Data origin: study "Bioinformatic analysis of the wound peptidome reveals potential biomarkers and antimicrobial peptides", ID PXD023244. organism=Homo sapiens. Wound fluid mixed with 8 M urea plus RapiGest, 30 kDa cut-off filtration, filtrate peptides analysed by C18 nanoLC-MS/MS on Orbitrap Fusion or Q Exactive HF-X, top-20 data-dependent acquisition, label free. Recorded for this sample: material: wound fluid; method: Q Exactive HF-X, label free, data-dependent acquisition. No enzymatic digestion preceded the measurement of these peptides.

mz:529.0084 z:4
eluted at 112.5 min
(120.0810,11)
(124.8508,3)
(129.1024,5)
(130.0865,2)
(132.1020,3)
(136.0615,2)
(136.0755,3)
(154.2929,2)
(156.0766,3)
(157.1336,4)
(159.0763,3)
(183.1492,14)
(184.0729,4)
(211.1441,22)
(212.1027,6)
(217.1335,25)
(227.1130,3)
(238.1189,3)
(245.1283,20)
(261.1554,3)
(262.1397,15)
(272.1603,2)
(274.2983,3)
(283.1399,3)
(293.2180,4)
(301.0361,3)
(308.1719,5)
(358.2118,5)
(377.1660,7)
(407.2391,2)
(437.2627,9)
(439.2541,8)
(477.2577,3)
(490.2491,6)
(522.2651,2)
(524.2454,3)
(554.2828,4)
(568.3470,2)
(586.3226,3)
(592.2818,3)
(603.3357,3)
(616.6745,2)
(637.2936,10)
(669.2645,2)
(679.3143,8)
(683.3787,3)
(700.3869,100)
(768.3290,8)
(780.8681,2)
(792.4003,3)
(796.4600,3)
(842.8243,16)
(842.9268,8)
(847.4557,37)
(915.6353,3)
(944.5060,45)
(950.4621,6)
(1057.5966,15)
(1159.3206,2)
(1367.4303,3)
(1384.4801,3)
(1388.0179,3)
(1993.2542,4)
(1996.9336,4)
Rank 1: VAHVDDMPNALSALSDLHAH
Match confidence: very likely, 90%
Not ruled out: none in contention
Modified residues: none | Formula: C90H141N27O30S | Backbone bonds with an ion: 12 of 19 | Source protein: Hemoglobin subunit alpha (HBA1, P69905) | Residues: 71-90 | Organism: Homo sapiens | Neutral mass: 2112.004 Da | Order taken from the database: V1-H3, P8-L11, S12-A13, L17-H18
Peak identities: 156.0766 = y1; 227.1130 = y2; 308.1719 = b3; 407.2391 = b4; 477.2577 = y4; 522.2651 = b5; 592.2818 = y5; 637.2936 = b6; 679.3143 = y6; 768.3290 = b7; 792.4003 = y7; 950.4621 = y9; 1996.9336 = y19-NH3